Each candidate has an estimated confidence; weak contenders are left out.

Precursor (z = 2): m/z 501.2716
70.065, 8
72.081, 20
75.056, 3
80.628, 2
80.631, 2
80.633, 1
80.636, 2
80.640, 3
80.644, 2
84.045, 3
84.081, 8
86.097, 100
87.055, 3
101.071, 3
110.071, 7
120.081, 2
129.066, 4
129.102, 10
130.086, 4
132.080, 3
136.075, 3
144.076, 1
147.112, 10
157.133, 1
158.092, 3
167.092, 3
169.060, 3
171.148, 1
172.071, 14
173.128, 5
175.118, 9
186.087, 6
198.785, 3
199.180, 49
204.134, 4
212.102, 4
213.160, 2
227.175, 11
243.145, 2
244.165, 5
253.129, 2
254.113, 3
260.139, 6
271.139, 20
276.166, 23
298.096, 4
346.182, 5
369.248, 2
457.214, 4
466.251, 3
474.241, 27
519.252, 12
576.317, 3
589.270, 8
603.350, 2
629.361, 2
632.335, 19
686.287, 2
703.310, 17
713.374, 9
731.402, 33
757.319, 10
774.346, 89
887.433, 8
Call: NGVVLGADTR - almost certain
Formula: C41H72N14O15
Monoisotopic mass: 1000.5302 Da
Precursor error: -1.5 ppm
Matched intensity: 43%
Bonds covered: 6 of 9
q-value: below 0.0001
Organism: Schistosoma mansoni
Observed mass: 1000.529 Da
Residues whose order the peaks leave open: N1-G2, G6-D8
Fragment assignments:
  72.081 imm(V)
  86.097 imm(L/I)
  87.055 a1
  101.071 int(GA-CO)
  129.066 int(GA)
  144.076 a2
  158.092 y1-NH3
  172.071 b2
  175.118 y1
  213.160 int(VL)
  243.145 a3
  253.129 b3-H2O
  254.113 b3-NH3
  271.139 b3
  276.166 y2
  369.248 int(GVVL)
  519.252 y5
  632.335 y6
  731.402 y7

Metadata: The sample derives from Schistosoma mansoni. Sample conditions: material: esophageal fragment of adult worm; time: adult, 45 days after mouse infection. The peptides come from proteins digested with trypsin. The experiment used Q Exactive HF as its mass spectrometer.